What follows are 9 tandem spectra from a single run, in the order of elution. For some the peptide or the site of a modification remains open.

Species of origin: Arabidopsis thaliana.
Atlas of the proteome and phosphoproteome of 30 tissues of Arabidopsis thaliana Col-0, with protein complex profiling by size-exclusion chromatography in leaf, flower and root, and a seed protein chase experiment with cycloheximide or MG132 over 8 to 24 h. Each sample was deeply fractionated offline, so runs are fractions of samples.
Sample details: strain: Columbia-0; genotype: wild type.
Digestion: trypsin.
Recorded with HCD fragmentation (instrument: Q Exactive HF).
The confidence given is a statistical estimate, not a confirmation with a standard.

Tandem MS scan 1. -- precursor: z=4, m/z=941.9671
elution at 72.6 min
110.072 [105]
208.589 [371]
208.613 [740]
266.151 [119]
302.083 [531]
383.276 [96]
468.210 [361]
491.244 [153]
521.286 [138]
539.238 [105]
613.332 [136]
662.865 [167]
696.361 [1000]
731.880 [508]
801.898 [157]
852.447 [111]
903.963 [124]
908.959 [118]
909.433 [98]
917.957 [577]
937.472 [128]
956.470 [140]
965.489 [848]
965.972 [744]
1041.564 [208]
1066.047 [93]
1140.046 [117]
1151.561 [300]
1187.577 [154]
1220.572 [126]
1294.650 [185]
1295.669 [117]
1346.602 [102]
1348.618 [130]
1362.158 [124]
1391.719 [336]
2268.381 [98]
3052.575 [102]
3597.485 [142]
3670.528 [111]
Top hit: RLITDNKAEPSVYDTMPTGPDAPPEHVILDENTK isolated at M+1
Estimated confidence: strong, 90%
Alternatives: -
Elemental formula: C163H259N43O57S | Intensity explained: 62% | Backbone bonds with an ion: 11 of 33
Marked peaks:
* 110.072 = H immonium
* 266.151 = int(APP)
* 383.276 = b3
* 468.210 = int(PTGPD)
* 491.244 = y4
* 521.286 = b9²⁺
* 613.332 = b11²⁺
* 662.865 = b12²⁺
* 696.361 = y12²⁺
* 731.880 = y13²⁺
* 801.898 = b14²⁺
* 852.447 = b15²⁺
* 908.959 = b16-H2O²⁺
* 909.433 = b16-NH3²⁺
* 917.957 = b16²⁺
* 937.472 = precursor-NH3⁴⁺
* 956.470 = y18-H2O²⁺
* 965.489 = y18²⁺
* 1041.564 = b9
* 1151.561 = b21²⁺
* 1220.572 = y22²⁺
* 1294.650 = y11
* 1362.158 = y25²⁺
* 1391.719 = y12

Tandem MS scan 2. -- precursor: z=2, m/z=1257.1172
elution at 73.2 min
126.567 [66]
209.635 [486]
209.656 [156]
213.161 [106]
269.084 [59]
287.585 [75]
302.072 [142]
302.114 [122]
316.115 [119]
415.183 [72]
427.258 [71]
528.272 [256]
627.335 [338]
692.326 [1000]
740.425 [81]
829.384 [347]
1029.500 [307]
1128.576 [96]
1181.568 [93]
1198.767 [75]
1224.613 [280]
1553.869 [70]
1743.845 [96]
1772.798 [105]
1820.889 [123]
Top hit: LVVDEAINDDNSVVSLHPATM(+15.99)EK isolated at M+1
Estimated confidence: weak, 50%
Alternatives: LVVDEAINDDNSVVSLHPSTMEK isolated at M+1 (weak, 40%)
Marked peaks, assuming the first:
* 213.161 = b2
* 316.115 = int(DEA)
* 415.183 = int(VDEA)
* 427.258 = b4
* 627.335 = b6
* 692.326 = y6
* 740.425 = b7
* 829.384 = y7
* 1029.500 = y9
* 1128.576 = y10
* 1224.613 = precursor-CH4SO²⁺
* 1772.798 = y16
* 1820.889 = b17

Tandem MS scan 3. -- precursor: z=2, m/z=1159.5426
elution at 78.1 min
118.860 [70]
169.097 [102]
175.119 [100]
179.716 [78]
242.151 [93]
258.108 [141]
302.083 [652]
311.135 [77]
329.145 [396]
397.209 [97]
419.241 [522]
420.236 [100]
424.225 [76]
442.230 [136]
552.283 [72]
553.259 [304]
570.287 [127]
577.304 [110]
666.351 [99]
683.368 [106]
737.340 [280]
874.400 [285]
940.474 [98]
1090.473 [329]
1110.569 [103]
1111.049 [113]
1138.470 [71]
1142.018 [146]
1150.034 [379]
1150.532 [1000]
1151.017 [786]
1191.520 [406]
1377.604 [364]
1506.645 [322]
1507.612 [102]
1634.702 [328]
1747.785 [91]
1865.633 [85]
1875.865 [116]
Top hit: QEALQLQEWTSEHC(+57.02)SAPFR isolated at M+1
Estimated confidence: very strong, 99%
Alternatives: -
Elemental formula: C100H149N29O33S | Intensity explained: 71% | Backbone bonds with an ion: 14 of 18
Marked peaks:
* 169.097 = int(AP)
* 175.119 = y1
* 242.151 = int(LQ)
* 258.108 = b2
* 311.135 = b3-H2O
* 329.145 = b3
* 419.241 = y3
* 442.230 = b4
* 552.283 = b5-H2O
* 553.259 = b5-NH3
* 570.287 = b5
* 577.304 = y5
* 666.351 = b6-NH3
* 683.368 = b6
* 737.340 = y6
* 874.400 = y7
* 940.474 = b8
* 1090.473 = y9
* 1150.034 = precursor-H2O²⁺
* 1150.532 = precursor-NH3²⁺
* 1191.520 = y10
* 1377.604 = y11
* 1506.645 = y12
* 1634.702 = y13
* 1747.785 = y14

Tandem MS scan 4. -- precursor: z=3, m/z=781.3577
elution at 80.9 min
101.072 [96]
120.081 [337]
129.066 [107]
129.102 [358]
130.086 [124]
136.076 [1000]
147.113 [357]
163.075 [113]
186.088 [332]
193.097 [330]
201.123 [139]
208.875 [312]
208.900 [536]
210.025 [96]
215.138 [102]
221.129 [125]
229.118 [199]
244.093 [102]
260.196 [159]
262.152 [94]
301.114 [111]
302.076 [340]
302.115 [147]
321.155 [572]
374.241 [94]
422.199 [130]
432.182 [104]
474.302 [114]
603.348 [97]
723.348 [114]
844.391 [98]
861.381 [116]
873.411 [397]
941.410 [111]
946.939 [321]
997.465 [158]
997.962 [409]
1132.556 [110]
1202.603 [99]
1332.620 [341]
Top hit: GAGYTFGQDISEQFNHTN(+0.98)NLK
Estimated confidence: weak, 45%
Alternatives: GAGYTFGQDISEQFN(+0.98)HTNNLK (very weak, 35%); GAGYTFGQDISEQ(+0.98)FNHTNNLK (very weak, 10%); GAGYTFGQDISEQFNHTNN(+0.98)LK (very weak, 5%)
Marked peaks, assuming the first:
* 101.072 = a2
* 120.081 = F immonium
* 129.066 = b2
* 129.102 = y1-H2O
* 130.086 = y1-NH3
* 136.076 = Y immonium
* 147.113 = y1
* 186.088 = b3
* 201.123 = int(IS)
* 229.118 = int(DI)
* 244.093 = int(QD)
* 260.196 = y2
* 301.114 = int(GQD)
* 374.241 = y3
* 432.182 = b5-H2O
* 723.348 = y12²⁺
* 873.411 = y15²⁺
* 946.939 = y16²⁺
* 997.465 = y17²⁺
* 1332.620 = y11

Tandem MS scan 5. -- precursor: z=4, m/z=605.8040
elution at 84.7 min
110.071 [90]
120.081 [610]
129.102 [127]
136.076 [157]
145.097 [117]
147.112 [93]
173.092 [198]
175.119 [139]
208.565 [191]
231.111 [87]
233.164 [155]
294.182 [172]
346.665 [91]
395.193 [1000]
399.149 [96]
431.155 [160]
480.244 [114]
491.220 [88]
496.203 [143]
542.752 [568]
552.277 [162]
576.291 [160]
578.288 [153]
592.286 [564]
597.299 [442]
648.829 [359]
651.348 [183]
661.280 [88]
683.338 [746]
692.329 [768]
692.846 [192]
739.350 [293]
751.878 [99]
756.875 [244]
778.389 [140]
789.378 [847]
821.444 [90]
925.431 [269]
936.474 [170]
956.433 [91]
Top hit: YRPWESHQVLSFVPPDGEFK isolated at M+2
Estimated confidence: strong, 90%
Alternatives: -
Elemental formula: C114H160N28O31 | Intensity explained: 67% | Backbone bonds with an ion: 9 of 19
Marked peaks:
* 110.071 = H immonium
* 120.081 = F immonium
* 129.102 = y1-H2O
* 136.076 = Y immonium
* 147.112 = y1
* 294.182 = y2
* 346.665 = y6²⁺
* 395.193 = y7²⁺
* 399.149 = int(PDGE)
* 480.244 = y4
* 496.203 = int(PPDGE)
* 542.752 = b8²⁺
* 576.291 = b14³⁺
* 592.286 = b9²⁺
* 648.829 = b10²⁺
* 683.338 = b11-H2O²⁺
* 692.329 = y6
* 756.875 = b12-H2O²⁺
* 789.378 = y7
* 956.433 = b7

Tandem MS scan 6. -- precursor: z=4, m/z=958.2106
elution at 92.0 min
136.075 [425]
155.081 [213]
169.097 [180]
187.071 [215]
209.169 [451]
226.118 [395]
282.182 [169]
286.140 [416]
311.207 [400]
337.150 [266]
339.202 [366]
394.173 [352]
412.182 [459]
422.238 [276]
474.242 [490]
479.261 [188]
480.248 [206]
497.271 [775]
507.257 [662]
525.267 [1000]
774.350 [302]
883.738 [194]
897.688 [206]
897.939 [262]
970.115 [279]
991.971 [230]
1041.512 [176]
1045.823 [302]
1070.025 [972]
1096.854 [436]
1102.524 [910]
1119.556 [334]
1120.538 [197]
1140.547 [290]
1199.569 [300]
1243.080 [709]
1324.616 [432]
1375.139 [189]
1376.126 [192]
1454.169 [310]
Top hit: GEGPAIGIDLGTTYSC(+57.02)VGVW(+31.99)QHDRVEIIANDQGNR
Estimated confidence: very weak, 35%
Alternatives: -
Marked peaks:
* 136.075 = Y immonium
* 155.081 = int(GP)
* 169.097 = int(PA)
* 187.071 = b2
* 226.118 = int(GPA)
* 282.182 = int(PAI)
* 286.140 = int(GID)
* 339.202 = int(GPAI)
* 394.173 = b5-H2O
* 412.182 = b5
* 474.242 = y4
* 497.271 = a6
* 507.257 = b6-H2O
* 525.267 = b6
* 774.350 = y7
* 991.971 = y16²⁺
* 1041.512 = y17²⁺
* 1045.823 = y27³⁺
* 1070.025 = y18²⁺
* 1102.524 = y29³⁺
* 1119.556 = y19²⁺
* 1199.569 = y20²⁺
* 1243.080 = y21²⁺
* 1324.616 = y22²⁺
* 1375.139 = y23²⁺
* 1454.169 = y25²⁺

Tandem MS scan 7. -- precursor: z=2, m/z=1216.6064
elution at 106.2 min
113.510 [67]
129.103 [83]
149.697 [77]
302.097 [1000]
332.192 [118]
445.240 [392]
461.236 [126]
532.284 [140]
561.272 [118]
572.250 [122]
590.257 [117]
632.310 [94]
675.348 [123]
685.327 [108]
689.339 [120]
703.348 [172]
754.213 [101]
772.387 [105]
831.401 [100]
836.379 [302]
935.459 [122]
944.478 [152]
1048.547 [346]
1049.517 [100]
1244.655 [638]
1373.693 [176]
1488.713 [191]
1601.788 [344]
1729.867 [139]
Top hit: AAGATW(+31.99)IQLDEPVLVM(+15.99)DLEGQK
Estimated confidence: moderate, 80%
Alternatives: -
Marked peaks:
* 129.103 = y1-H2O
* 332.192 = y3
* 461.236 = y4
* 572.250 = b6-H2O
* 590.257 = b6
* 675.348 = a7
* 685.327 = b7-H2O
* 689.339 = y6
* 703.348 = b7
* 772.387 = y7-CH4SO
* 831.401 = b8
* 836.379 = y7
* 935.459 = y8
* 944.478 = b9
* 1048.547 = y9
* 1244.655 = y11
* 1373.693 = y12
* 1488.713 = y13
* 1601.788 = y14
* 1729.867 = y15

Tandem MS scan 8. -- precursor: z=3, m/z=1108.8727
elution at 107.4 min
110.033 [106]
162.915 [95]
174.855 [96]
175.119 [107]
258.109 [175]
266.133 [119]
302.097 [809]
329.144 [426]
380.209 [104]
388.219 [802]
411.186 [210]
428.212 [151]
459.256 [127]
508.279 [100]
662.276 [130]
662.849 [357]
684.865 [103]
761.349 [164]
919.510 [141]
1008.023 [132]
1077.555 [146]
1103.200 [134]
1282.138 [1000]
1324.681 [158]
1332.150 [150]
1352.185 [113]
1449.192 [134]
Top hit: QEAVSM(+15.99)VPPLFLDVHPDHFVLDMC(+57.02)AAPGSK isolated at M+1
Estimated confidence: strong, 90%
Alternatives: -
Elemental formula: C148H227N37O44S3 | Intensity explained: 51% | Backbone bonds with an ion: 8 of 29
Marked peaks:
* 258.109 = b2
* 329.144 = b3
* 388.219 = y4
* 411.186 = y8²⁺
* 428.212 = b4
* 459.256 = y5
* 662.276 = b6
* 761.349 = b7
* 1282.138 = y23²⁺

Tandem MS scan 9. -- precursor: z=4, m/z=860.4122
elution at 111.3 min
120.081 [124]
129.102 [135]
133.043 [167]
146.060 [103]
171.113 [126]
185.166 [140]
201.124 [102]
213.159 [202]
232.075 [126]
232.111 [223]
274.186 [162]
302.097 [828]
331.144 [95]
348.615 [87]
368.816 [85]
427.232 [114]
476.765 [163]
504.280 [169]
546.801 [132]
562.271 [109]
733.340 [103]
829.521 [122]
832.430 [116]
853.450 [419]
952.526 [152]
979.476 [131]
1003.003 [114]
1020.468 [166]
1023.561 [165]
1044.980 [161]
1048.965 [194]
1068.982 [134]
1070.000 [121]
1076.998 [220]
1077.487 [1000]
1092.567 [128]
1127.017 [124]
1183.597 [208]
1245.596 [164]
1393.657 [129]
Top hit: WGGKPDVLVAC(+57.02)VGGGSNAM(+15.99)GLFHEFVDDTEVR isolated at M+3
Estimated confidence: strong, 90%
Alternatives: -
Elemental formula: C150H227N41O48S2 | Intensity explained: 57% | Backbone bonds with an ion: 10 of 31
Marked peaks:
* 120.081 = F immonium
* 133.043 = C(cam) immonium
* 171.113 = int(VA)
* 185.166 = int(VL-CO)
* 213.159 = int(VL)
* 232.075 = int(AC(+57.02))
* 274.186 = y2
* 331.144 = int(VAC(+57.02))
* 427.232 = b8²⁺
* 476.765 = b9²⁺
* 504.280 = y4
* 853.450 = b8
* 952.526 = b9
* 1020.468 = y18²⁺
* 1023.561 = b10
* 1048.965 = y19²⁺
* 1068.982 = y20-NH3²⁺
* 1077.487 = y20²⁺
* 1127.017 = y21²⁺
* 1183.597 = b11
* 1393.657 = y11